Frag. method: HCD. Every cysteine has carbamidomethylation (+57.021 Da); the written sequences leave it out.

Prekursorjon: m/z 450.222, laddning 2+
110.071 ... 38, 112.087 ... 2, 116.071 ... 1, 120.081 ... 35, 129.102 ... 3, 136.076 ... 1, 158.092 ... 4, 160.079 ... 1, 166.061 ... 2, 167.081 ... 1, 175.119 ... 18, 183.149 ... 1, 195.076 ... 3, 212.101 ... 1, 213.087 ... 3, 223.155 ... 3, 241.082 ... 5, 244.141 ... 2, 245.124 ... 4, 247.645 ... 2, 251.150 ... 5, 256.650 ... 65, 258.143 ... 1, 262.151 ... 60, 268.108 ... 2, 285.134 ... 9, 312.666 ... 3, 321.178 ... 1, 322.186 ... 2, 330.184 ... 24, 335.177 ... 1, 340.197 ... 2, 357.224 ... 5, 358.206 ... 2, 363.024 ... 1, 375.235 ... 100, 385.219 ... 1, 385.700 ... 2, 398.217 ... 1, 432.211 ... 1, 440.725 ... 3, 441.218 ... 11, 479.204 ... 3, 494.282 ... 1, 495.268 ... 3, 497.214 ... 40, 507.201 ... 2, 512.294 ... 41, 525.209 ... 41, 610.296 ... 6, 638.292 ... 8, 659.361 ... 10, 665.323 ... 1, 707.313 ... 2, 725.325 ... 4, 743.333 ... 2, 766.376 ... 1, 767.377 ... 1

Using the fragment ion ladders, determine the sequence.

At charge 2+, a precursor m/z of 450.222 gives a neutral mass of 898.429 Da.

Start at 19.018 (water plus a proton) and follow the y series from the C-terminus:
y1 175.119: +156.101 = R
y2 262.151: +87.032 = S
y3 375.235: +113.084 = L/I
y4 512.294: +137.059 = H
y5 659.361: +147.067 = F
Last y ion to whole peptide (MH+): 240.08 = an unread stretch

Series: b; read from: N-terminus; start: a proton (1.007):
b ion 241.082: +240.075 = an unread stretch
b ion 525.209: +284.127 = possibly F + H
b ion 638.292: +113.083 = L/I
b ion 725.325: +87.033 = S
Last b ion to MH+ minus water: 156.10 = R

What the steps support is <gap 240.075>FHLSR; they leave the rest open. Any L could be I.

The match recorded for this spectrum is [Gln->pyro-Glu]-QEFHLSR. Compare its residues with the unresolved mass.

240.075 = [Gln->pyro-Glu]-QE (calculated 240.075)
Whole peptide: calculated 898.430 Da, measured 898.429.

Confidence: confident
Identified fragments: 110.071 = imm(H), 112.087 = imm(R-NH3), 120.081 = imm(F), 158.092 = y1-NH3, 175.119 = y1, 213.087 = a2, 223.155 = HL-CO internal, 241.082 = b2, 244.141 = y2-H2O, 245.124 = y2-NH3, 247.645 = y4-H2O(2+), 251.150 = HL internal, 256.650 = y4(2+), 262.151 = y2, 285.134 = FH internal, 321.178 = y5-H2O(2+), 330.184 = y5(2+), 357.224 = y3-H2O, 358.206 = y3-NH3, 375.235 = y3, 385.700 = y6-H2O(2+), 398.217 = FHL internal, 441.218 = p-H2O(2+), 494.282 = y4-H2O, 495.268 = y4-NH3, 497.214 = a4, 507.201 = b4-H2O, 512.294 = y4, 525.209 = b4, 610.296 = a5, 638.292 = b5, 659.361 = y5, 707.313 = b6-H2O, 725.325 = b6